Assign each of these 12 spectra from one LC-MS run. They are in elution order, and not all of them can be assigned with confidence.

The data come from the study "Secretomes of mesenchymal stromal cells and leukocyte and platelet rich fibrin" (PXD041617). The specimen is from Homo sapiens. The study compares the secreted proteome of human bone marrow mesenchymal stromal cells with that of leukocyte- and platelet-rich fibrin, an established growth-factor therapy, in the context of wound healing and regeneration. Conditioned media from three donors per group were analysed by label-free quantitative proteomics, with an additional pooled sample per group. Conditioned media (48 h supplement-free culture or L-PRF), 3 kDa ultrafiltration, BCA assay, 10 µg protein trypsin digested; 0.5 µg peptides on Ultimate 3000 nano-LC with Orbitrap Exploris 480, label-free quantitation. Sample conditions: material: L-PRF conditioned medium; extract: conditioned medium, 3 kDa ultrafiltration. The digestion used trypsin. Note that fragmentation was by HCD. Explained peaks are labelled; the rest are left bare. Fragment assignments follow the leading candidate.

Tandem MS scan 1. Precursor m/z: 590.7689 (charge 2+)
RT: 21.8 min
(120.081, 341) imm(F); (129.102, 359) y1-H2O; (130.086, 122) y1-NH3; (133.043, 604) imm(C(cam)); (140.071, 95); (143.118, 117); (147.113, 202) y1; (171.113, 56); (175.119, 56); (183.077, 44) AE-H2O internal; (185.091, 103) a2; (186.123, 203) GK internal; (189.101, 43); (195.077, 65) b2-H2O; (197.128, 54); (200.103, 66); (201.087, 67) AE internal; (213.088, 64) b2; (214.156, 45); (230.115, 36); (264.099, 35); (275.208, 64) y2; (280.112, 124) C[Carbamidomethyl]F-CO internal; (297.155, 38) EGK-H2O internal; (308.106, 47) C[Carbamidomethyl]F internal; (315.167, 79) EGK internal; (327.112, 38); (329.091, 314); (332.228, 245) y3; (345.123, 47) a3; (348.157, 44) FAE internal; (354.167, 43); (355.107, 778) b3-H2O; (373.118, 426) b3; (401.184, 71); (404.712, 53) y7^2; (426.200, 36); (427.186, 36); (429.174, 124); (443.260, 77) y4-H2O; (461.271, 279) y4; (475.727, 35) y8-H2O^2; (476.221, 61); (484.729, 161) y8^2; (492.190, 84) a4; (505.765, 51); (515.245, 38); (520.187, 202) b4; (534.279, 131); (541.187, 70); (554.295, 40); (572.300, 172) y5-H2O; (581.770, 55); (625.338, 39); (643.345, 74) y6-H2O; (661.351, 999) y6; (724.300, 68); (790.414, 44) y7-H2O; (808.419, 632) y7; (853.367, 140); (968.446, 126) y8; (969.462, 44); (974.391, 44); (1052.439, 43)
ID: [Glu->pyro-Glu]-ETC[Carbamidomethyl]FAEEGKK, probability 0.75; else something unlisted, probability 0.25

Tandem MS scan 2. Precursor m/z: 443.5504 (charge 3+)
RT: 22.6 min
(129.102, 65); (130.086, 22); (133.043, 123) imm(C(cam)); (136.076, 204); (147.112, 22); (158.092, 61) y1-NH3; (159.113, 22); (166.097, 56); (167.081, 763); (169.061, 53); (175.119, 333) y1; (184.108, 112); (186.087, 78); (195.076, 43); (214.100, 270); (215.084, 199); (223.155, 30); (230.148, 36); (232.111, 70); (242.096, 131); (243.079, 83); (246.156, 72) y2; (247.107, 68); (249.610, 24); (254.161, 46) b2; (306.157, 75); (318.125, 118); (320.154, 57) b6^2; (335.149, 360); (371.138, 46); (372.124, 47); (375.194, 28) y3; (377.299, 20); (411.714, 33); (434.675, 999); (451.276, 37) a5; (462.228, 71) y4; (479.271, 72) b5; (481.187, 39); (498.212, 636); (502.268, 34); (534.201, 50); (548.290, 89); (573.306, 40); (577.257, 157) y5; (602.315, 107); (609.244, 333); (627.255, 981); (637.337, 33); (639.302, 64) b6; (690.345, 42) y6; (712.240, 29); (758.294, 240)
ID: PRPGAC[Carbamidomethyl]IDSEAR, probability 0.90

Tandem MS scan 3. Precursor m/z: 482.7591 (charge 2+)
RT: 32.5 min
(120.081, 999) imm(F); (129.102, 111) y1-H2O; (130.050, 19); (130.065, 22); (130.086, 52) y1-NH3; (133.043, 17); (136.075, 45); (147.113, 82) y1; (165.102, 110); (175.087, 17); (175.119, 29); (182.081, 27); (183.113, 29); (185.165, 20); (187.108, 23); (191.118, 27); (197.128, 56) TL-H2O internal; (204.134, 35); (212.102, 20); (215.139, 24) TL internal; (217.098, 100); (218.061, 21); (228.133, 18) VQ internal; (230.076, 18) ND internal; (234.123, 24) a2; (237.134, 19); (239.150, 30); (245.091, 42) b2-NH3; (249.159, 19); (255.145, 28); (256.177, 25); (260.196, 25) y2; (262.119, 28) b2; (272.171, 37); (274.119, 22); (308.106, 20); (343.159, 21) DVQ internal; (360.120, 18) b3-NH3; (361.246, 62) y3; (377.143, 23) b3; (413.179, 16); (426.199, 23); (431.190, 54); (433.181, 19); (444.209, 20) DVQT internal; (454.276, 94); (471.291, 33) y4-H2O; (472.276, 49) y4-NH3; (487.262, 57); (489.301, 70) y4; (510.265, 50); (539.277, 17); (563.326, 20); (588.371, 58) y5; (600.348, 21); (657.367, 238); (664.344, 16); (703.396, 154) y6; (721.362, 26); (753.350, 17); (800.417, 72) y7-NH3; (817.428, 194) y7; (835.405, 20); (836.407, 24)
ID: FNDVQTLK, probability 0.99

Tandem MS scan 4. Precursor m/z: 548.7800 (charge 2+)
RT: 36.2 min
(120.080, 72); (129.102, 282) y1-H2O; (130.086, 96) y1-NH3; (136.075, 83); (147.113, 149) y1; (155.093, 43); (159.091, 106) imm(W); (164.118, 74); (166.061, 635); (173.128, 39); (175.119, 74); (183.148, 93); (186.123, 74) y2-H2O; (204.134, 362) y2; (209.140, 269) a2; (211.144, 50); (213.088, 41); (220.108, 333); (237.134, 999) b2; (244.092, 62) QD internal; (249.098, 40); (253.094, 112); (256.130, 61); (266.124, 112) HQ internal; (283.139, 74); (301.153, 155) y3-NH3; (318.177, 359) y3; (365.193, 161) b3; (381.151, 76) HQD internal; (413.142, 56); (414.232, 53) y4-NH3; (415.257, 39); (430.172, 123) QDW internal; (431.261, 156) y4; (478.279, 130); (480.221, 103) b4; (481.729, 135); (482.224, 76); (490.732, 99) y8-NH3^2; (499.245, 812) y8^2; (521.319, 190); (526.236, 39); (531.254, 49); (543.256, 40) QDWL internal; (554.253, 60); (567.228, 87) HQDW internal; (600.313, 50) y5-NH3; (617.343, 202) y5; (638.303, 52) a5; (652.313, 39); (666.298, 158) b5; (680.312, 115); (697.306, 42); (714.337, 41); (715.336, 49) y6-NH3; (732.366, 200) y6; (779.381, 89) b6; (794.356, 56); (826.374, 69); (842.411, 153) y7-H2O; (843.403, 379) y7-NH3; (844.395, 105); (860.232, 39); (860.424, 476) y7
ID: VHQDWLNGK, probability 0.99

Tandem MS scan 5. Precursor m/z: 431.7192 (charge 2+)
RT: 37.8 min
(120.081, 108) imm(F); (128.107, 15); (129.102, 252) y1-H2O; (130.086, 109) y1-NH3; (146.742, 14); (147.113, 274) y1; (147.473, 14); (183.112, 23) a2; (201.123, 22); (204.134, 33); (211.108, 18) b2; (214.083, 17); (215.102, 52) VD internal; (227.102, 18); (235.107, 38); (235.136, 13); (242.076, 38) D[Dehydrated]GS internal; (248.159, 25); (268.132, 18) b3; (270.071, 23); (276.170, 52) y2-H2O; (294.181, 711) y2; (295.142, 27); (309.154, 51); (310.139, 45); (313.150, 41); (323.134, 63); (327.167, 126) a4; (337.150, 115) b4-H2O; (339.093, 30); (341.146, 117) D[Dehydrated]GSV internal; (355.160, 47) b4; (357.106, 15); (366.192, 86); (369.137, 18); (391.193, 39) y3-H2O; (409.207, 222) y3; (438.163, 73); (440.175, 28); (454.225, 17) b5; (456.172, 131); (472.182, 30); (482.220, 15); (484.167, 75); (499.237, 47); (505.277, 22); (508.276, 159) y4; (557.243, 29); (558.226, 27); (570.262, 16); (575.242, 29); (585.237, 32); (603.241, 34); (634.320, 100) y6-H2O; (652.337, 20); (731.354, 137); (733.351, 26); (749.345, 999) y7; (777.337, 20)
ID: LD[Dehydrated]GSVDFK, probability 0.80; else LDGS[Dehydrated]VDFK, probability 0.05
The doubt is over which residue is modified.

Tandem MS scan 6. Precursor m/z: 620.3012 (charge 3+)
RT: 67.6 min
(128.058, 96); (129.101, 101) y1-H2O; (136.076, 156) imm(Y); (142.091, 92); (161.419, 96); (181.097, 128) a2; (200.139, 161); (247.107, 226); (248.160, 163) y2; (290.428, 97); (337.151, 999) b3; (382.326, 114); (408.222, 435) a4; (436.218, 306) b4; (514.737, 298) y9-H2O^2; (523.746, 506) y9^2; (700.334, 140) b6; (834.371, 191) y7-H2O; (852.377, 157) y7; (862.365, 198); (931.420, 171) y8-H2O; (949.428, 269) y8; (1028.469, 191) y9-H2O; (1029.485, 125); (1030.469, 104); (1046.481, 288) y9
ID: [Glu->pyro-Glu]-EPQVYTLPPSQEEMTK, probability 0.40; else something unlisted, probability 0.60

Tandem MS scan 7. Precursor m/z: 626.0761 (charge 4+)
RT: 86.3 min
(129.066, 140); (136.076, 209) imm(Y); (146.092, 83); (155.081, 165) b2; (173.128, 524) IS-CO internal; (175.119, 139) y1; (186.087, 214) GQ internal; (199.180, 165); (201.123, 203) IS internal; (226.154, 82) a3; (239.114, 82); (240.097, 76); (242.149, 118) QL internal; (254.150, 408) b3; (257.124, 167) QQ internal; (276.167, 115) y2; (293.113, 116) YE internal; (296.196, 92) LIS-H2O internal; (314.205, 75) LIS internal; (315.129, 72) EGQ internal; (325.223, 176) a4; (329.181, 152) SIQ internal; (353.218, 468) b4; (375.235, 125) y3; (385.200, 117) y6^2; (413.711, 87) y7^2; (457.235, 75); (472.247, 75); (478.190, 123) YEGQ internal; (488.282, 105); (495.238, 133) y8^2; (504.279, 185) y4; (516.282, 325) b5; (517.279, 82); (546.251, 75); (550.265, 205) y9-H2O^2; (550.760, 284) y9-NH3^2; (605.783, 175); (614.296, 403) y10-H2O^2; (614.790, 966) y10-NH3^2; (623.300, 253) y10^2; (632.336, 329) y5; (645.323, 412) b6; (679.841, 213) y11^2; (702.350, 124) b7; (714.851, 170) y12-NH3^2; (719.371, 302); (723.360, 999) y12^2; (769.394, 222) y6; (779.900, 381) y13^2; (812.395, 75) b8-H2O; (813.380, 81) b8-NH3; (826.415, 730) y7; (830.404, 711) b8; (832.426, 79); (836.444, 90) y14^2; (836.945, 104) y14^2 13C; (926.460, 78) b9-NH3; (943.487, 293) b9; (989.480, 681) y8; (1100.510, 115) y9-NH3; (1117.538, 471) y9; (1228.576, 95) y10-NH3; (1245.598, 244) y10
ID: PGVVYEGQLISIQQYGHQEVTR, probability 0.99

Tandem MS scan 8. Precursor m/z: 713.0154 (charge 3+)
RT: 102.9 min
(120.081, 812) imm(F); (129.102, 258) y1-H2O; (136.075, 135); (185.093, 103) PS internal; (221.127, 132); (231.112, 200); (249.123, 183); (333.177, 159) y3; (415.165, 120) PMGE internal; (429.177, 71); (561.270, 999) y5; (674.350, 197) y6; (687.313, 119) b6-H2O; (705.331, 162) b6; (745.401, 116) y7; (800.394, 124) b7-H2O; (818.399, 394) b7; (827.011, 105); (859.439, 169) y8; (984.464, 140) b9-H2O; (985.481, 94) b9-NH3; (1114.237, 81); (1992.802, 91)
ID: KTDC[Carbamidomethyl]LSLPSFENAIPMGEK, probability 0.90

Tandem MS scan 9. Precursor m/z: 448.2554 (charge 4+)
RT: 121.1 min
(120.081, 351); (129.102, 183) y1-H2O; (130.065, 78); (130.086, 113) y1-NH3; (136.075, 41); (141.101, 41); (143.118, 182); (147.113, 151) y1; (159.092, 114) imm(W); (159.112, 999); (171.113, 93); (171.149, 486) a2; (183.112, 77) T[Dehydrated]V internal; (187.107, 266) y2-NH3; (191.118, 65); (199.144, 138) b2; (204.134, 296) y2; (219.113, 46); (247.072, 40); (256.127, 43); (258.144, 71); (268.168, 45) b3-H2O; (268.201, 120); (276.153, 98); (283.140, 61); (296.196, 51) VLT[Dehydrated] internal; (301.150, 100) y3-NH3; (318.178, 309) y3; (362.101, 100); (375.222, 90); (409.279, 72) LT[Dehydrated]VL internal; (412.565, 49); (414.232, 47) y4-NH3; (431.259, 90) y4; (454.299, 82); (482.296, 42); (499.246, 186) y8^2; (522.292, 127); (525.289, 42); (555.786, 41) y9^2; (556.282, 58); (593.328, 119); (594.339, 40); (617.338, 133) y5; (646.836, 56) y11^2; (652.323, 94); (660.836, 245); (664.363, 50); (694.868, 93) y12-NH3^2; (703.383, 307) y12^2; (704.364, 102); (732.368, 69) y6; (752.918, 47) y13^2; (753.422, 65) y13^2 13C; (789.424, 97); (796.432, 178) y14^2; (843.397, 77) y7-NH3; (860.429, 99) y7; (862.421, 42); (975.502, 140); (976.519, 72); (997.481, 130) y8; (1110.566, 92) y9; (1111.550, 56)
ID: VVSVLT[Dehydrated]VLHQDWLNGK, probability 0.85; else something unlisted, probability 0.15

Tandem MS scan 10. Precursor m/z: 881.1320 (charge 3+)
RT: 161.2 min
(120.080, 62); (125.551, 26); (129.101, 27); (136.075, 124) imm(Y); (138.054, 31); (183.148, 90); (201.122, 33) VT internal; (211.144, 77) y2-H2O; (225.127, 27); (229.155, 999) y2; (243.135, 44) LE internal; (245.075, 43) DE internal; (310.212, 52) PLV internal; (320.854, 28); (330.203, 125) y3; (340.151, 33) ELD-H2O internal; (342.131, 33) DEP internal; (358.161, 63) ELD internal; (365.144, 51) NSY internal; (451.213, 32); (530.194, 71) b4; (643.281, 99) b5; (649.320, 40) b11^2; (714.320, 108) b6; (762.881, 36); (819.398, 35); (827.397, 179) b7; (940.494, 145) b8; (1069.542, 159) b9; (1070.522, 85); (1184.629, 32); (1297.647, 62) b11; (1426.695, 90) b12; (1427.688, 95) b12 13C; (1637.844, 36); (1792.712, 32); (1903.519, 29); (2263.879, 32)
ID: YNHDIALLELDEPLVLNSYVTPI, probability 0.90

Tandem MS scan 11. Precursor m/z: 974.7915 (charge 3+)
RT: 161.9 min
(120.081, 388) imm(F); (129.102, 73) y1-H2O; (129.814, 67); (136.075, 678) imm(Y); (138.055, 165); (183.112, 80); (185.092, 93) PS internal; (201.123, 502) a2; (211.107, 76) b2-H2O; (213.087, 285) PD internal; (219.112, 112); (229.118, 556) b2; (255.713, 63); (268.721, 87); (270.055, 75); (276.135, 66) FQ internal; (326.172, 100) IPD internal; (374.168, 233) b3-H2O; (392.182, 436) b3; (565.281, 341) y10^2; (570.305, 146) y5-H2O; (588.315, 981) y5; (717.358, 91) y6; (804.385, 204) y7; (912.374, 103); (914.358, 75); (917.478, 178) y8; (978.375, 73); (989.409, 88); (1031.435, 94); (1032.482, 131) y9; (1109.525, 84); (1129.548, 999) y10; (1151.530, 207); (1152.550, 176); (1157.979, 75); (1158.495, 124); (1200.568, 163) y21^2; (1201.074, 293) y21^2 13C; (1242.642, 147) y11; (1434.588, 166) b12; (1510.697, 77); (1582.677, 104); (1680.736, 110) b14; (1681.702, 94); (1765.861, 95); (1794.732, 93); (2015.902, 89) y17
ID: EVYMPSSIFQDDFVIPDISEPGTWK with a sodium ion in place of a proton (+21.982 Da); the site is not settled, probability 0.90

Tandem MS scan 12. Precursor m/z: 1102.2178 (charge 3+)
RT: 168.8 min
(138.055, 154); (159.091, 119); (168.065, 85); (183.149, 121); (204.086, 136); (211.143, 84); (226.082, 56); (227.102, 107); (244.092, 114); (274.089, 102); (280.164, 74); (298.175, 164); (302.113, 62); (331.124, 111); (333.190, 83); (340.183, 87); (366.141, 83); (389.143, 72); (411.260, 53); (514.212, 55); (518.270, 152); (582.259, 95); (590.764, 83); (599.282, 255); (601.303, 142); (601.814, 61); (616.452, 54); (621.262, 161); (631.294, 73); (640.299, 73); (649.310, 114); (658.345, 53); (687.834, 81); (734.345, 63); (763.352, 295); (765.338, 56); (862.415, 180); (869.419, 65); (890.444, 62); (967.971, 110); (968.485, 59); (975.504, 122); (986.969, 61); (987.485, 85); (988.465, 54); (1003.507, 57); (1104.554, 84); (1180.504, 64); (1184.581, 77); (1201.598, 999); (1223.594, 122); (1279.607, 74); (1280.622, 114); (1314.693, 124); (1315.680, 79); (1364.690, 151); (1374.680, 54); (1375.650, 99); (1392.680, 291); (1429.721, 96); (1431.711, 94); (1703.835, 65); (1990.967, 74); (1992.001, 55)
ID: unknown